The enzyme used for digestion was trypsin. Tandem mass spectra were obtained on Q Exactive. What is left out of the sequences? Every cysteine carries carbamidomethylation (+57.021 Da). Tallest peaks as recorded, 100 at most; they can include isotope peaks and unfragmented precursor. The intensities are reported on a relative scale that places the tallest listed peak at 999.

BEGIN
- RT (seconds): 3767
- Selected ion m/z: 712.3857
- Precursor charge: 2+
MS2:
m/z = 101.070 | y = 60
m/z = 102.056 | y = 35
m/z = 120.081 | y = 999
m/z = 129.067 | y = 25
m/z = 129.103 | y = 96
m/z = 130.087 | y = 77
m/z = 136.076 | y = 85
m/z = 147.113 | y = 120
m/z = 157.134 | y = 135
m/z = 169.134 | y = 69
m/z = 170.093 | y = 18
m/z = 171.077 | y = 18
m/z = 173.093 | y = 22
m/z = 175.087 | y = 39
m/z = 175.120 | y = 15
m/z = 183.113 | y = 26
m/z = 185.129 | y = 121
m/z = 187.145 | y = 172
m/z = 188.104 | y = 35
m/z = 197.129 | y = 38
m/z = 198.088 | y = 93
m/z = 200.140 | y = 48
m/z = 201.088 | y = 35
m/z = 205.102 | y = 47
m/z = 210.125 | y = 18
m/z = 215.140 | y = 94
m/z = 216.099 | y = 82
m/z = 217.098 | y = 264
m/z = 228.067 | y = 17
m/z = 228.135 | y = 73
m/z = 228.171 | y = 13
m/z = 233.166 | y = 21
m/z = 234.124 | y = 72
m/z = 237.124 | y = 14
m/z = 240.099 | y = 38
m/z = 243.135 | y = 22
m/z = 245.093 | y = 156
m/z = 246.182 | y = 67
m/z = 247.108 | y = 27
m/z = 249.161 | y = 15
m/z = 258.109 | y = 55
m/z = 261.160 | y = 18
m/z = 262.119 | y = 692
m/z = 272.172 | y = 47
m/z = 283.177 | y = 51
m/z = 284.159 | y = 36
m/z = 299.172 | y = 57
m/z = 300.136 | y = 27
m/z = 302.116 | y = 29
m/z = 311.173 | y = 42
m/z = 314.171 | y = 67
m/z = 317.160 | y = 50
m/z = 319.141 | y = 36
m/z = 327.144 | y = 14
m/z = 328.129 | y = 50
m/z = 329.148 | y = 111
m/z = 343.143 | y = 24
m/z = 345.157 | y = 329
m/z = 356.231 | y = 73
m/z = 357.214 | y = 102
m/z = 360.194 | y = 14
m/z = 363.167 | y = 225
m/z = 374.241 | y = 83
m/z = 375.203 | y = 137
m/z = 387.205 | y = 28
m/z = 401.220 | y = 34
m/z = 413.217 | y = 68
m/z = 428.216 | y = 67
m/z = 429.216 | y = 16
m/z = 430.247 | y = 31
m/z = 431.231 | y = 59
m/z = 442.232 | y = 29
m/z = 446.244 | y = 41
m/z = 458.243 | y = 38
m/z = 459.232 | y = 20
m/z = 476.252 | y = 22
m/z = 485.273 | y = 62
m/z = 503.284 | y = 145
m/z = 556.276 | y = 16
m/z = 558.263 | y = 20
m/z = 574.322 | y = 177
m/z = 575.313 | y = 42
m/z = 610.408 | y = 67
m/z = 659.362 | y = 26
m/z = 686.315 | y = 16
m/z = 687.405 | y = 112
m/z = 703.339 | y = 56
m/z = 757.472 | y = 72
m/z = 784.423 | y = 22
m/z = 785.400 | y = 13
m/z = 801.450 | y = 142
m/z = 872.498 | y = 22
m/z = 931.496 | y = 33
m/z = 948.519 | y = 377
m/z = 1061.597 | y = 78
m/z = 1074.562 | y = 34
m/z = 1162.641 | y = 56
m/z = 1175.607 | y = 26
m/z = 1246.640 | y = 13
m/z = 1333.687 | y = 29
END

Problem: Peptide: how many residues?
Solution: 12 residues long.

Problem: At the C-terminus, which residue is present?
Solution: Residue: lysine (K).

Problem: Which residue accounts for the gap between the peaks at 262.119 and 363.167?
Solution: They sit 101.048 apart, and that matches threonine (T) (residue mass 101.048).

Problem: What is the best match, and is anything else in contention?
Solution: FNTIFNLAEQVK
Certainty: confident, 99%

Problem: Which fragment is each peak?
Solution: Q immonium (101.070), E immonium (102.056), F immonium (120.081), y1-H2O (129.103), y1-NH3 (130.087), y1 (147.113), int(AE-CO) (173.093), int(TI-CO) (187.145), int(NT-CO) (188.104), int(TI-H2O) (197.129), int(NT-H2O) (198.088), int(NL-CO) (200.140), int(AE) (201.088), int(TI) (215.140), int(NT) (216.099), int(NL) (228.135), y2-H2O (228.171), int(IF-CO) (233.166), a2 (234.124), int(EQ-H2O) (240.099), b2-NH3 (245.093), y2 (246.182), int(EQ) (258.109), int(IF) (261.160), b2 (262.119), int(NLA) (299.172), int(AEQ) (329.148), b3-H2O (345.157), y3-H2O (356.231), y3-NH3 (357.214), b3 (363.167), y3 (374.241), int(IFN) (375.203), int(NLAE) (428.216), int(NLAE) iso1 (429.216), int(LAEQ) (442.232), int(FNLA) (446.244), b4-H2O (458.243), b4 (476.252), y4-H2O (485.273), y4 (503.284), y5 (574.322), y6 (687.405), y7-NH3 (784.423), y7 (801.450), y8-NH3 (931.496), y8 (948.519), y9 (1061.597), y10 (1162.641)
Probably co-isolated: ALELYTLSATSDDFPLKPR/3 at m/z 713.05, with y1 (175.120), b2 (185.129), y2 (272.172), b3 (314.171), y5 (610.408), y6 (757.472), y7 (872.498), y9 (1074.562), y10 (1175.607), y11 (1246.640), y12 (1333.687)